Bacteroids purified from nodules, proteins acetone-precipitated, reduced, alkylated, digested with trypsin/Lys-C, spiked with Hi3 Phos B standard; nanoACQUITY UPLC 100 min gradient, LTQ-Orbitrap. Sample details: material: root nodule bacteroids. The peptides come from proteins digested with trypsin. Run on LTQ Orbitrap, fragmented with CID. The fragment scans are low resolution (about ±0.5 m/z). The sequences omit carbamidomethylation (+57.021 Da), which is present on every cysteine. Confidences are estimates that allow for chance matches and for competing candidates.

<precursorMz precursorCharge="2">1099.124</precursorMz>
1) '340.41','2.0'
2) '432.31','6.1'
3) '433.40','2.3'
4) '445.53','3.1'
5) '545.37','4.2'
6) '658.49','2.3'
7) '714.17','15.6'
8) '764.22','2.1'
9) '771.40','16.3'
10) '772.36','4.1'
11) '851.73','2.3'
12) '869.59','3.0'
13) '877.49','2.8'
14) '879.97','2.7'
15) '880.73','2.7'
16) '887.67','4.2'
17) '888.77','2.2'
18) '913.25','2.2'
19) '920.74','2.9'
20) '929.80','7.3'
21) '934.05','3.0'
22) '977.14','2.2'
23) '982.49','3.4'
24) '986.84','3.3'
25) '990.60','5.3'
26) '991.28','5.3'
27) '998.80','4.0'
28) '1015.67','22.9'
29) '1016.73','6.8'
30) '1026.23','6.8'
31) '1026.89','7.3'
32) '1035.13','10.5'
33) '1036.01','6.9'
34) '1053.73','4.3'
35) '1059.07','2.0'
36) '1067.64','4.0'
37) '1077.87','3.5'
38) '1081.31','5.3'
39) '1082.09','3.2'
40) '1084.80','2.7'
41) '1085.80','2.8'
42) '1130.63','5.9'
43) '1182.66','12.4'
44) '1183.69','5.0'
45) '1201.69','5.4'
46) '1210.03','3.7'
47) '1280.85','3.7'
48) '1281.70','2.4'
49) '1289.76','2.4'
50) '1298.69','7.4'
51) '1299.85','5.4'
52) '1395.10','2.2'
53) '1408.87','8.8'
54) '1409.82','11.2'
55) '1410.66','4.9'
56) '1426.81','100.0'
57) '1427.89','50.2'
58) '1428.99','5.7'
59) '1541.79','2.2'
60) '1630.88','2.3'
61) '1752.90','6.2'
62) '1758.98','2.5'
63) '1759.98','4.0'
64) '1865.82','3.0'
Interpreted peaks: 1015.67 is y9, 1130.63 is y10, 1201.69 is y11, 1426.81 is y13, 714.17 is y13++, 1541.79 is y14, 1758.98 is y16, 879.97 is y16++, 771.40 is b7, 1067.64 is b10, 1182.66 is b11, 1752.90 is b16, 1408.87 is y13-H2O, 1409.82 is y13-NH3, 772.36 is b7 isotope, 1016.73 is y9 isotope, 1410.66 is y13-NH3 isotope, 1427.89 is y13 isotope
Candidate: ILIVGCDPKADSTRLILNAK (99%)
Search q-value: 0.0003
Residues whose order the peaks leave open: I1-V4, G5-C6, P8-K9, S12-I16, L17-K20